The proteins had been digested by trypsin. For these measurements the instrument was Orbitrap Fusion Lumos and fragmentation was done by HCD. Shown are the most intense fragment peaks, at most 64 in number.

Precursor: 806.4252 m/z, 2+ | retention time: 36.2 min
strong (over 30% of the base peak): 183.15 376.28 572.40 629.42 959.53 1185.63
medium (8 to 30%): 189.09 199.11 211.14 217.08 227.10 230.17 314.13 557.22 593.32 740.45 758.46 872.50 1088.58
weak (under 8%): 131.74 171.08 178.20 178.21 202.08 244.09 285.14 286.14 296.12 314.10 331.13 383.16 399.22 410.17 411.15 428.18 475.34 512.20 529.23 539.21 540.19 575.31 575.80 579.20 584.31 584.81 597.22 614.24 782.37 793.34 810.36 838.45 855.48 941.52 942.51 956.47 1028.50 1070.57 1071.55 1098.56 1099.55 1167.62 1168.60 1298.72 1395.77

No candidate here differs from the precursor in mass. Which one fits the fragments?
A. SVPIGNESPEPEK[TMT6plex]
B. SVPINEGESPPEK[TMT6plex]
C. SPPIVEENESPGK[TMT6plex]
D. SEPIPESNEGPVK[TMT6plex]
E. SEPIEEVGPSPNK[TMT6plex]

D fits best. The number of matched b and y ions is 1 for A, 1 for B, 1 for C, 14 for D and 7 for E.

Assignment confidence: near certain, 99%
Assignments:
376.28	y1
475.34	y2
572.40	y3
629.42	y4
758.46	y5
872.50	y6
959.53	y7
1088.58	y8
1185.63	y9
593.32	y9++
1298.72	y10
1395.77	y11
217.08	b2
314.13	b3
740.45	y5-H2O
855.48	y6-NH3
941.52	y7-H2O
942.51	y7-NH3
1070.57	y8-H2O
1071.55	y8-NH3
1167.62	y9-H2O
1168.60	y9-NH3
584.31	y9-H2O++
584.81	y9-NH3++
296.12	b3-H2O
189.09	a2
286.14	a3
183.15	internal PI-CO
199.11	internal EP-CO
202.08	internal SN
211.14	internal PI
227.10	internal EP
244.09	internal NE
331.13	internal ESN
428.18	internal PESN
557.22	internal PESNE
614.24	internal PESNEG
230.17	whole tag